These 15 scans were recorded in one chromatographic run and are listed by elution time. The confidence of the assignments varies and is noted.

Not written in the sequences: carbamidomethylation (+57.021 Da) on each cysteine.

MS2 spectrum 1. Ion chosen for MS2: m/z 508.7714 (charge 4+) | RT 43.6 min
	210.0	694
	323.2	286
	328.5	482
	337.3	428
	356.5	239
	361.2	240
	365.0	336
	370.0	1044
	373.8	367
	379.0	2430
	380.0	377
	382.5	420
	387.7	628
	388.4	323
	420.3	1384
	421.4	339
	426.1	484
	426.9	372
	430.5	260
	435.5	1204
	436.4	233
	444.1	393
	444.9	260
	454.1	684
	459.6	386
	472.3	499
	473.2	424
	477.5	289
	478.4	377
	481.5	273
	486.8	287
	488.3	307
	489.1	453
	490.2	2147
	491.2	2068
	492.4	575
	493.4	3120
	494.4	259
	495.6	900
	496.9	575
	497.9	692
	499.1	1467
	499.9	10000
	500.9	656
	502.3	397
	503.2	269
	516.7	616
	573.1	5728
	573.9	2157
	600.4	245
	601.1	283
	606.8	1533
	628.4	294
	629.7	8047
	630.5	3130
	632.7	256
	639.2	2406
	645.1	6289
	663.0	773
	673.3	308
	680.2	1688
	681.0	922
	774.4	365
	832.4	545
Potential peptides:
1. VDKDNTTIINTGN(deam)KEQIK (45%)
2. VDKDNTTIIN(deam)TGNKEQIK (35%)
3. VDKDNTTIINTGNKEQIK picked at isotope +1 (5%)
The extra dalton could be deamidation or an isotope peak.
Labelled peaks for the first candidate: 420.3 -> y11^3+; 573.1 -> y10^2+; 606.8 -> y16^3+; 629.7 -> y11^2+ or b17^3+; 645.1 -> y17^3+ or y5; 673.3 -> b6; 680.2 -> y12^2+; 774.4 -> b7

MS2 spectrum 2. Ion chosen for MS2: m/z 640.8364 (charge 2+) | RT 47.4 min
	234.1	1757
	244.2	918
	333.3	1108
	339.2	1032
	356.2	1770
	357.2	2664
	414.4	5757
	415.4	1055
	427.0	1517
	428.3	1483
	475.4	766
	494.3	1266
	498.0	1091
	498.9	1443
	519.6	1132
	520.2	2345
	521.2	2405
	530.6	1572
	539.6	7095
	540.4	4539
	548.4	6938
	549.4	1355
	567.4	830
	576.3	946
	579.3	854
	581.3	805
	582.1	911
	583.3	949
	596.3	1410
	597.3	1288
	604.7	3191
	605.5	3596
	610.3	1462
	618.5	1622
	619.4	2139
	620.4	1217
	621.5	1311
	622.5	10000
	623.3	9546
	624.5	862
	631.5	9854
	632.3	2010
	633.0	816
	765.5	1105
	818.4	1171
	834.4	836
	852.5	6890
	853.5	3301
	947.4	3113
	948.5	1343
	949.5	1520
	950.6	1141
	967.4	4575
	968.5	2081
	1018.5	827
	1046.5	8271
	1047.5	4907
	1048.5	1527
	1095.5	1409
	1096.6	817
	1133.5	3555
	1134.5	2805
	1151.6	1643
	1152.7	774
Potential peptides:
1. ALQDSFREVSK picked at isotope +1 (99%)
Calculated monoisotopic mass: 1278.6568 Da
Backbone bonds with an ion: 9 of 10
Labelled peaks: 234.1 -> y2; 427.0 -> y7^2+; 428.3 -> b4; 475.4 -> y8-H2O^2+; 548.4 -> y9^2+; 567.4 -> b10^2+; 604.7 -> y10^2+; 631.5 -> precursor-H2O^2+; 765.5 -> y6; 818.4 -> b7; 834.4 -> y7-H2O; 852.5 -> y7; 853.5 -> y7 isotope; 947.4 -> b8; 948.5 -> b8 isotope; 967.4 -> y8; 968.5 -> y8 isotope; 1046.5 -> b9; 1047.5 -> b9 isotope; 1095.5 -> y9; 1096.6 -> y9 isotope; 1133.5 -> b10; 1134.5 -> b10 isotope

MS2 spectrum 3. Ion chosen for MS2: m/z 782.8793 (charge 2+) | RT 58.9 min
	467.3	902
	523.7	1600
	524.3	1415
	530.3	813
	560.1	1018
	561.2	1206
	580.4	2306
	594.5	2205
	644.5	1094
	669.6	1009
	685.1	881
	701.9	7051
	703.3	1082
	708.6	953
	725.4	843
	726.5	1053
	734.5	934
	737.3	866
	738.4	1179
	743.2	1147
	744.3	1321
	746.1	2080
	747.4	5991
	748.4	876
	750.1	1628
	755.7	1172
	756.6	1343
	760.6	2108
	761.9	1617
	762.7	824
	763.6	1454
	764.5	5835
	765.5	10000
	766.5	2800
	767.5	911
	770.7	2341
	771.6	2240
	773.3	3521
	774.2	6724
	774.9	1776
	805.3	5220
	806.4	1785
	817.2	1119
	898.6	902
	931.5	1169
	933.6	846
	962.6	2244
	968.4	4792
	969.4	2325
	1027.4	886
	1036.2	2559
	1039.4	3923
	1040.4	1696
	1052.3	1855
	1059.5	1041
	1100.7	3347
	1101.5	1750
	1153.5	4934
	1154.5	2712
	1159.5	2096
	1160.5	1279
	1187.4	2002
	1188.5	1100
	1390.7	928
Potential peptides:
1. LNALNAYCN(deam)NLQR (75%)
2. LNALNAYCNN(deam)LQR (10%)
3. LNALNAYCNNLQ(deam)R (10%)
The site of the modification is ambiguous.
Labelled peaks for the first candidate: 530.3 -> y4; 580.4 -> b6-NH3; 726.5 -> y12^2+; 774.2 -> precursor-H2O^2+; 805.3 -> y6; 806.4 -> y6 isotope; 968.4 -> y7; 969.4 -> y7 isotope; 1039.4 -> y8; 1040.4 -> y8 isotope; 1153.5 -> y9; 1154.5 -> y9 isotope; 1390.7 -> b12

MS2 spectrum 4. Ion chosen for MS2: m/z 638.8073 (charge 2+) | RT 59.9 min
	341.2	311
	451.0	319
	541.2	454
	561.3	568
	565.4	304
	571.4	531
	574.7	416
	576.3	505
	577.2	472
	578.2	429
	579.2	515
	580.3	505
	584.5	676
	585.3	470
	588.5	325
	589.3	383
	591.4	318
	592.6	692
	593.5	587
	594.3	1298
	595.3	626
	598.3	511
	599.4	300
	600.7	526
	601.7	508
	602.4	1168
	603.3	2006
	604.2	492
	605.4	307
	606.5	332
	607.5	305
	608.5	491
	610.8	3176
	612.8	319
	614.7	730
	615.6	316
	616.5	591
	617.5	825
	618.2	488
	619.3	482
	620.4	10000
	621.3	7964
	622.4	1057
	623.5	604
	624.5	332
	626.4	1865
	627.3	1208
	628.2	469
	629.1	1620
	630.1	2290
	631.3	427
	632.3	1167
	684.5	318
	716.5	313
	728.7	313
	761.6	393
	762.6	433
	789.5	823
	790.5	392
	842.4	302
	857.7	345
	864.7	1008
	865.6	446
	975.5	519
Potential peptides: none found

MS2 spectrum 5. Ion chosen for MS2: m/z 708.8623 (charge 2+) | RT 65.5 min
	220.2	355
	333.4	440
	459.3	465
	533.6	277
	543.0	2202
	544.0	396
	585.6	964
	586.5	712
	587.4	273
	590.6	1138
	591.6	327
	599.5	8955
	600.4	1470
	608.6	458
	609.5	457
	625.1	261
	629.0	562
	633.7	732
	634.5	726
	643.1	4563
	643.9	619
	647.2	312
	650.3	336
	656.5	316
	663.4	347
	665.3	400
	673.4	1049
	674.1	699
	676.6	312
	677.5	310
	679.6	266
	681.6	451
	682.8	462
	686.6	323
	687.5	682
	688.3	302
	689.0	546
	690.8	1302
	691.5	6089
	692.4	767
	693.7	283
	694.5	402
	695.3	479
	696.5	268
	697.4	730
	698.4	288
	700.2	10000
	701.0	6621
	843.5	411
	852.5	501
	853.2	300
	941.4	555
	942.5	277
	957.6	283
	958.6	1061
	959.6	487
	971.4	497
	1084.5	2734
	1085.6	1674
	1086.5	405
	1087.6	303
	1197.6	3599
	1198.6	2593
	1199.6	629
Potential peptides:
1. SLEEPMRQIISN (99%)
Calculated monoisotopic mass: 1415.7079 Da
Backbone bonds with an ion: 6 of 11
Labelled peaks: 220.2 -> y2; 333.4 -> y3; 459.3 -> b4; 543.0 -> b9^2+; 599.5 -> b10^2+; 643.1 -> b11^2+; 687.5 -> b6; 688.3 -> b6 isotope; 700.2 -> precursor-H2O^2+; 941.4 -> y8-NH3; 942.5 -> y8-NH3 isotope; 958.6 -> y8; 959.6 -> y8 isotope; 971.4 -> b8; 1084.5 -> b9; 1085.6 -> b9 isotope; 1197.6 -> b10; 1198.6 -> b10 isotope

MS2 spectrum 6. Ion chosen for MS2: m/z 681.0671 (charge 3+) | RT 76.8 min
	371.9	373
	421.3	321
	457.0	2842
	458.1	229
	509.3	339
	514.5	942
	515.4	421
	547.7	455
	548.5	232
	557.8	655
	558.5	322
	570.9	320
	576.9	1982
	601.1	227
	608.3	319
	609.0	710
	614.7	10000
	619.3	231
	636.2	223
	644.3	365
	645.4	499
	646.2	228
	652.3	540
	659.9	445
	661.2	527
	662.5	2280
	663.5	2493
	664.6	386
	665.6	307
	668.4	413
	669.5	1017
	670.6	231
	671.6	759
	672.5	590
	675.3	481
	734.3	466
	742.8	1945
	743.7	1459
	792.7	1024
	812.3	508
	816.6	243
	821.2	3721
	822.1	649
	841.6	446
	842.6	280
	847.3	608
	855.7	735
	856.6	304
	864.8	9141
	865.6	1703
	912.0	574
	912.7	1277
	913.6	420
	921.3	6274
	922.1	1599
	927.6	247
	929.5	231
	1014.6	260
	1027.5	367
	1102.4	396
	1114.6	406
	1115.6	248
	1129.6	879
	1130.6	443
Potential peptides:
1. SLLSGVEKLSN(deam)AVKVTLGPK (98%)
Calculated monoisotopic mass: 2040.1831 Da
Backbone bonds with an ion: 8 of 19
Labelled peaks: 457.0 -> y9^2+; 514.5 -> y10^2+; 576.9 -> y17^3+; 601.1 -> b12^2+; 614.7 -> y6 or y12^2+; 742.8 -> y7; 792.7 -> y15^2+; 821.2 -> y16^2+; 841.6 -> y8; 842.6 -> y8 isotope; 864.8 -> y17^2+; 912.7 -> y9; 913.6 -> y9 isotope; 921.3 -> y18^2+

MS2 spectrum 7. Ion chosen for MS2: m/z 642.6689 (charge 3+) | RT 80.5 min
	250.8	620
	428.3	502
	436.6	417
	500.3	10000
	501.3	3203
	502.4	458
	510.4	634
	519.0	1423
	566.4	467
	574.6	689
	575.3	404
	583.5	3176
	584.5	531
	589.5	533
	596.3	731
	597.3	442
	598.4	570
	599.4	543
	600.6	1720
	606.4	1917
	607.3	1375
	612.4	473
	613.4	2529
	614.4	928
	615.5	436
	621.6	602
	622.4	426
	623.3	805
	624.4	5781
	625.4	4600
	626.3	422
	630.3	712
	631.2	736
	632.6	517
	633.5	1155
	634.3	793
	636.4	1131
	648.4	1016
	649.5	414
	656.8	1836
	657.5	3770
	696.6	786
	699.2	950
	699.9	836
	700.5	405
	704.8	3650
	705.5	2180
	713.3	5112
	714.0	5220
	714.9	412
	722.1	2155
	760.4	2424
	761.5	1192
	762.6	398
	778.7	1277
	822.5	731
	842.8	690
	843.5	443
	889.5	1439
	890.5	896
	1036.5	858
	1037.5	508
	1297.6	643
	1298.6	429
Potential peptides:
1. IKNANQGYFEFLPIDR picked at isotope +1 (50%)
2. IKN(deam)ANQGYFEFLPIDR (30%)
3. IKNAN(deam)QGYFEFLPIDR (10%)
The extra dalton could be deamidation or an isotope peak.
Labelled peaks for the first candidate: 250.8 -> y4^2+; 500.3 -> y4; 501.3 -> y4 isotope; 519.0 -> y8^2+ or b9^2+; 583.5 -> b10^2+; 596.3 -> y5-NH3; 600.6 -> y9^2+; 613.4 -> y5; 614.4 -> y5 isotope; 636.4 -> precursor-H2O^3+; 656.8 -> b11^2+; 713.3 -> b12^2+; 760.4 -> y6; 761.5 -> y6 isotope; 889.5 -> y7 or b8; 1036.5 -> y8 or b9

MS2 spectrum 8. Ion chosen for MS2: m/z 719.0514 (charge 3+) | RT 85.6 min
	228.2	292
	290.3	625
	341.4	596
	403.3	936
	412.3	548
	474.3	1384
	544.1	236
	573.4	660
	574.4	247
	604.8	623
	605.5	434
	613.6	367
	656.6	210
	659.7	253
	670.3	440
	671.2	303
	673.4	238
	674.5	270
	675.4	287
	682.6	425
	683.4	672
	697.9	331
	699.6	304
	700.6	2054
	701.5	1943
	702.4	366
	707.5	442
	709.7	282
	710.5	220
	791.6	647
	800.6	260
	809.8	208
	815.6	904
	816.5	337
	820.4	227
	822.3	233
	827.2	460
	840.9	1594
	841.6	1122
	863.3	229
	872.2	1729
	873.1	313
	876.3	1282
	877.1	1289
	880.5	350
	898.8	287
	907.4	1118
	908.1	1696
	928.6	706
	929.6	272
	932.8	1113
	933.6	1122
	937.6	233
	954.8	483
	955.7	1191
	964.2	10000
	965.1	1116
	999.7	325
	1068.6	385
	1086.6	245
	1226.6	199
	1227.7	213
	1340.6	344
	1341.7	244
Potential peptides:
1. NIIAPELEGMSALNQVAIDR picked at isotope +1 (99%)
Calculated monoisotopic mass: 2153.1151 Da
Backbone bonds with an ion: 14 of 19
Labelled peaks: 228.2 -> b2; 290.3 -> y2; 341.4 -> b3; 403.3 -> y3; 412.3 -> b4; 474.3 -> y4; 544.1 -> y10^2+; 573.4 -> y5; 574.4 -> y5 isotope; 683.4 -> y6-H2O; 701.5 -> y6; 791.6 -> b15^2+; 815.6 -> y7; 816.5 -> y7 isotope; 840.9 -> b16^2+; 872.2 -> y16^2+; 876.3 -> b17^2+; 880.5 -> b8; 907.4 -> y17^2+; 928.6 -> y8; 929.6 -> y8 isotope; 937.6 -> b9; 964.2 -> y18^2+; 999.7 -> y9; 1068.6 -> b10; 1086.6 -> y10; 1226.6 -> b12

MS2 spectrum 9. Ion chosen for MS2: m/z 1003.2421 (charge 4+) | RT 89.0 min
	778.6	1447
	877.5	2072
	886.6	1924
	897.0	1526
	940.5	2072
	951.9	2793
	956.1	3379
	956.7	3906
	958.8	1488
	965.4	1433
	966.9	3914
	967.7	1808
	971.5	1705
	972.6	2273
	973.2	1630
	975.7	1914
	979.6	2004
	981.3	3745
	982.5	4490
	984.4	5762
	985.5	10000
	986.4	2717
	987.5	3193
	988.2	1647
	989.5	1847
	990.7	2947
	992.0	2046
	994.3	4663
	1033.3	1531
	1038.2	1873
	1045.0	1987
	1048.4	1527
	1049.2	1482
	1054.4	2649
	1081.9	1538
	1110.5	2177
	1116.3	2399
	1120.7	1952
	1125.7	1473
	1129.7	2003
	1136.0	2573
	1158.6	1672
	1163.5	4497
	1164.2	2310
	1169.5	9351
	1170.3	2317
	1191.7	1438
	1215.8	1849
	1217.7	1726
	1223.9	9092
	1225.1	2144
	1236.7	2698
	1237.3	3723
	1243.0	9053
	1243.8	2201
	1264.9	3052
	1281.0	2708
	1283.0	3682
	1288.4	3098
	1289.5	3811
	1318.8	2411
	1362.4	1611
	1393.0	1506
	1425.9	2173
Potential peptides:
1. GILGYTEDPIVSSDIKGNSHSSIVDGLETM(ox)VLENGFAK picked at isotope +1 (35%)
2. GILGYTEDPIVSSDIKGN(deam)SHSSIVDGLETM(ox)VLENGFAK (20%)
The extra dalton could be deamidation or an isotope peak.
Labelled peaks for the first candidate: 778.6 -> y7; 877.5 -> y8; 984.4 -> y28^3+; 1125.7 -> y10; 1129.7 -> b22^2+; 1158.6 -> b11; 1169.5 -> y33^3+; 1223.9 -> y34^3+; 1243.0 -> y35^3+; 1264.9 -> b36^3+; 1288.4 -> b37^3+

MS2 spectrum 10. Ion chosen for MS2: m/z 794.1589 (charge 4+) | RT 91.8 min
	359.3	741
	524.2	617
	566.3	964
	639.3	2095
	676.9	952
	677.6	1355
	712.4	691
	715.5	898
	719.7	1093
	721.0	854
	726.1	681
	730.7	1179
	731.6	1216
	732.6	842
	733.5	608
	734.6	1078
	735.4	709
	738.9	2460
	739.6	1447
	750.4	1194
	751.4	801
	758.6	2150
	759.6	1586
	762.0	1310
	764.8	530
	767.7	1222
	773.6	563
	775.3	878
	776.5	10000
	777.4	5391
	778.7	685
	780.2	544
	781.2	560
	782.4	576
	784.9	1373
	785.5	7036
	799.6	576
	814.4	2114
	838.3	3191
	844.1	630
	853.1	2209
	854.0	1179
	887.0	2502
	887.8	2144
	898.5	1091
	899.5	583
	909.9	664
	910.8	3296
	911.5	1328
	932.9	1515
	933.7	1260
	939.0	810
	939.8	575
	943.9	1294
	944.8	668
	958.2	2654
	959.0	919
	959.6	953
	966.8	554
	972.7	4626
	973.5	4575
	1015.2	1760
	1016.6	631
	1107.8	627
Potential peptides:
1. EKSVAFAIIGKNPIEDGMNFIVSHTDSPR picked at isotope +1 (85%)
2. EKSVAFAIIGKN(deam)PIEDGMNFIVSHTDSPR (10%)
The extra dalton could be deamidation or an isotope peak.
Calculated monoisotopic mass: 3171.6023 Da
Backbone bonds with an ion: 13 of 28
Labelled peaks for the first candidate: 359.3 -> y3; 712.4 -> y6; 738.9 -> y20^3+; 776.5 -> y21^3+; 782.4 -> y7-NH3; 814.4 -> y22^3+; 853.1 -> y15^2+; 887.0 -> y24^3+; 898.5 -> y8; 899.5 -> y8 isotope; 910.8 -> y25^3+; 939.0 -> b26^3+; 958.2 -> y17^2+; 959.6 -> b9; 972.7 -> y27^3+; 1015.2 -> y18^2+; 1016.6 -> b10; 1107.8 -> y20^2+

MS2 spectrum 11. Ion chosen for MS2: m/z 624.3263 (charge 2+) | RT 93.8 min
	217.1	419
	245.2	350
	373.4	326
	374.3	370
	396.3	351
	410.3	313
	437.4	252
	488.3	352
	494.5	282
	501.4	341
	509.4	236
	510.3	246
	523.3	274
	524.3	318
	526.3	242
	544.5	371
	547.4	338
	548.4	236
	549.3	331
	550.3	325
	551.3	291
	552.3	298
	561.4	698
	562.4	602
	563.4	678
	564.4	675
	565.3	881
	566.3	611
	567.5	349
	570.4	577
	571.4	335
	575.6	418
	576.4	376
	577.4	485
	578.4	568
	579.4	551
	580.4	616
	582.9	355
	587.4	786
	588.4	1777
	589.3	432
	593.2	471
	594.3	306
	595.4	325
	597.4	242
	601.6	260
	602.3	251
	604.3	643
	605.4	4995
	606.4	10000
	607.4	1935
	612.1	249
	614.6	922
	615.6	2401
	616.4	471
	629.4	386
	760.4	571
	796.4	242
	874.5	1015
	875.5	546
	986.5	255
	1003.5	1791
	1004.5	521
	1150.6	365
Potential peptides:
1. PFENMGAQLLK (99%)
Calculated monoisotopic mass: 1246.6380 Da
Backbone bonds with an ion: 7 of 10
Labelled peaks: 217.1 -> a2; 245.2 -> b2; 373.4 -> y3; 374.3 -> b3; 488.3 -> b4; 501.4 -> y4; 602.3 -> b5-NH3; 615.6 -> precursor-H2O^2+; 629.4 -> y6; 760.4 -> y7; 874.5 -> y8; 986.5 -> y9-NH3; 1003.5 -> y9; 1004.5 -> y9 isotope; 1150.6 -> y10

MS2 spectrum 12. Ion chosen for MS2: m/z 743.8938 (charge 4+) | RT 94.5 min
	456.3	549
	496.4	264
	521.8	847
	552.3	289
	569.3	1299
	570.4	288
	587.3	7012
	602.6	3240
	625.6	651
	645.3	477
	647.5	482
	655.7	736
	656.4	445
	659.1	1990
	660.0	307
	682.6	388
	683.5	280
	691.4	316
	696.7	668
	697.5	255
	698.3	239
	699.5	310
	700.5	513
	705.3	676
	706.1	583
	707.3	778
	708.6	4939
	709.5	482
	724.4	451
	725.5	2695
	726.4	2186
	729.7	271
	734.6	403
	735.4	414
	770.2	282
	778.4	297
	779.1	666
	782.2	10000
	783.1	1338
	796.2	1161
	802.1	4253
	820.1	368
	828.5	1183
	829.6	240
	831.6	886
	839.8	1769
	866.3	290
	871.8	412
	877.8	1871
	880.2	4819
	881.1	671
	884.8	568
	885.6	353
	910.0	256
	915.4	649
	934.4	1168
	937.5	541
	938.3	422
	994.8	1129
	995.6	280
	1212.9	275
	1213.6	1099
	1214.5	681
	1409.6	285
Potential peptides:
1. VEINIGDNENDPVFVIPDILPHLDRK picked at isotope +1 (98%)
Calculated monoisotopic mass: 2970.5451 Da
Backbone bonds with an ion: 11 of 25
Labelled peaks: 456.3 -> b4; 521.8 -> y13^3+; 552.3 -> b5-NH3; 569.3 -> b5; 570.4 -> b5 isotope; 587.3 -> y15^3+; 602.6 -> y10^2+; 659.1 -> y11^2+; 705.3 -> b13^2+; 708.6 -> y12^2+; 724.4 -> b7-NH3; 782.2 -> y13^2+; 802.1 -> y21^3+; 828.5 -> b15^2+; 831.6 -> y14^2+; 839.8 -> y22^3+; 877.8 -> y23^3+; 880.2 -> y15^2+; 937.5 -> y16^2+; 994.8 -> y17^2+; 1213.6 -> b11; 1214.5 -> b11 isotope; 1409.6 -> b13

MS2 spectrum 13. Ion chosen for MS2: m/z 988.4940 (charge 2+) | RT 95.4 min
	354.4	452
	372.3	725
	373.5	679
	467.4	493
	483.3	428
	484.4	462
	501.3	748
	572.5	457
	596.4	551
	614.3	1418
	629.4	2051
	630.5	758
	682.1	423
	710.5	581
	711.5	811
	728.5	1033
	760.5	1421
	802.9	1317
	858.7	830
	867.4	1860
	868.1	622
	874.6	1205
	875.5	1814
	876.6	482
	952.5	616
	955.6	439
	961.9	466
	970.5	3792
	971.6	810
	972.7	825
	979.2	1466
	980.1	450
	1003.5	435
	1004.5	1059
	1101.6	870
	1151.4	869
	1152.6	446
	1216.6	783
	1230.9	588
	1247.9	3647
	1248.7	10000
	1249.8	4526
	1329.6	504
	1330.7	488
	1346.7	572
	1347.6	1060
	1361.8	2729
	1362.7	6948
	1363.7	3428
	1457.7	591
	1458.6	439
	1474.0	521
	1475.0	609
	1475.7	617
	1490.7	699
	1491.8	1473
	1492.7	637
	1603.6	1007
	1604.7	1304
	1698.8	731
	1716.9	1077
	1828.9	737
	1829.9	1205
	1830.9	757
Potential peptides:
1. EIELENPFEN(deam)MGAQLLK (98%)
Calculated monoisotopic mass: 1974.9608 Da
Backbone bonds with an ion: 14 of 16
Labelled peaks: 354.4 -> b3-H2O; 372.3 -> b3; 467.4 -> b4-H2O; 483.3 -> y4-H2O; 484.4 -> y4-NH3; 501.3 -> y4; 572.5 -> y5; 596.4 -> b5-H2O; 614.3 -> b5; 629.4 -> y6; 630.5 -> y6 isotope; 682.1 -> y12^2+; 710.5 -> b6-H2O; 728.5 -> b6; 760.5 -> y7; 802.9 -> y14^2+; 858.7 -> y15-H2O^2+; 867.4 -> y15^2+; 875.5 -> y8; 876.6 -> y8 isotope; 955.6 -> b8-NH3; 972.7 -> b8; 1004.5 -> y9; 1101.6 -> b9; 1216.6 -> b10; 1248.7 -> y11; 1249.8 -> y11 isotope; 1329.6 -> b11-H2O; 1347.6 -> b11; 1362.7 -> y12; 1363.7 -> y12 isotope; 1457.7 -> b13-H2O; 1475.7 -> b13; 1491.8 -> y13; 1492.7 -> y13 isotope; 1603.6 -> b14; 1604.7 -> y14; 1698.8 -> b15-H2O; 1716.9 -> b15; 1829.9 -> b16; 1830.9 -> b16 isotope

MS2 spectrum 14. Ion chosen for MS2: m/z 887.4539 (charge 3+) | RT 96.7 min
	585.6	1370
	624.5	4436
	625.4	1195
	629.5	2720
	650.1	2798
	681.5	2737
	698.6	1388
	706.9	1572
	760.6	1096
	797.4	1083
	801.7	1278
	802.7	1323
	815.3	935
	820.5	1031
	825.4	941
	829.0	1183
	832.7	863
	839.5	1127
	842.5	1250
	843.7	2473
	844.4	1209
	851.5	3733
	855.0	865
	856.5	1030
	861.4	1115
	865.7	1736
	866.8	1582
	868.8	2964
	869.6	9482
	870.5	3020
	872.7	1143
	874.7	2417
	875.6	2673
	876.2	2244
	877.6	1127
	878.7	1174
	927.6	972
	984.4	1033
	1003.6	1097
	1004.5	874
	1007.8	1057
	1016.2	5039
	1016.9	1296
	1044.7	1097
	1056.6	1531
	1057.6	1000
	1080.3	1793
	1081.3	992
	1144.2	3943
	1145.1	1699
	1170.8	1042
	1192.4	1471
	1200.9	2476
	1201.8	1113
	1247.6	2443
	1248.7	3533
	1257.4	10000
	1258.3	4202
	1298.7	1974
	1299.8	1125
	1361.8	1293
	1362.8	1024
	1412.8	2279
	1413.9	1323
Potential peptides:
1. DGVSVAREIELENPFENMGAQLLK picked at isotope +1 (98%)
Calculated monoisotopic mass: 2658.3323 Da
Backbone bonds with an ion: 14 of 23
Labelled peaks: 585.6 -> b11^2+; 624.5 -> y11^2+; 629.5 -> y6; 650.1 -> b12^2+; 681.5 -> y12^2+; 706.9 -> b13^2+; 760.6 -> y7; 802.7 -> y14^2+; 829.0 -> b15^2+; 856.5 -> y8-H2O; 874.7 -> y8; 927.6 -> b9; 1003.6 -> y9; 1004.5 -> y9 isotope; 1016.2 -> b18^2+; 1044.7 -> b19^2+; 1056.6 -> b10; 1057.6 -> b10 isotope; 1080.3 -> b20^2+; 1144.2 -> b21^2+; 1200.9 -> b22^2+; 1247.6 -> y11; 1257.4 -> b23^2+; 1298.7 -> b12; 1299.8 -> b12 isotope; 1361.8 -> y12; 1362.8 -> y12 isotope; 1412.8 -> b13; 1413.9 -> b13 isotope

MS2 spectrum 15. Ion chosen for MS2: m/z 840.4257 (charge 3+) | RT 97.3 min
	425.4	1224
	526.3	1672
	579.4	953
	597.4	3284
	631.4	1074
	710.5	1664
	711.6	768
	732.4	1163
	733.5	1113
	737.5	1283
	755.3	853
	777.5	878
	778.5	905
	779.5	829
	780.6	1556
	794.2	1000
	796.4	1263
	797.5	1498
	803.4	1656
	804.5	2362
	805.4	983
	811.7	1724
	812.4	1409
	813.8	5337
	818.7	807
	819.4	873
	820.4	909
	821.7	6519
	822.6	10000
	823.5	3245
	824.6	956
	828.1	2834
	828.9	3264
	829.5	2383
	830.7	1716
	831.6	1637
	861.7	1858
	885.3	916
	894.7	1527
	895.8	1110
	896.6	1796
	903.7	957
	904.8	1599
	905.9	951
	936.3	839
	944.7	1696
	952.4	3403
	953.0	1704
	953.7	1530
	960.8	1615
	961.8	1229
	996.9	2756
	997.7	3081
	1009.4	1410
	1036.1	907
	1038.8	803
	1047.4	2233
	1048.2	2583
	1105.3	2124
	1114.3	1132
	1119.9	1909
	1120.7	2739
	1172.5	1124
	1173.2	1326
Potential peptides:
1. MCPIETPEGPNIGLIVSLATYSR picked at isotope +1 (95%)
2. MCPIETPEGPN(deam)IGLIVSLATYSR (5%)
The extra dalton could be deamidation or an isotope peak.
Calculated monoisotopic mass: 2517.2607 Da
Backbone bonds with an ion: 11 of 22
Labelled peaks for the first candidate: 425.4 -> y3; 526.3 -> y4; 597.4 -> y5; 631.4 -> b5; 710.5 -> y6; 711.6 -> y6 isotope; 732.4 -> b6; 797.5 -> y7; 829.5 -> b7; 861.7 -> b16^2+; 896.6 -> y8; 944.7 -> y18^2+; 1009.4 -> y19^2+; 1114.3 -> y21^2+

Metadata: The material is from Borreliella burgdorferi. The sample: run type: fraction series; strain: B31-5A4; material: cell lysate; medium: BSK-II medium; extract: glycerol gradient 10-40% fraction; fraction: fraction 7. Proteins were subjected to digestion with trypsin. Acquisition details: instrument LTQ Orbitrap Velos, fragmentation CID. Expect fragment mass errors of up to 0.5 m/z.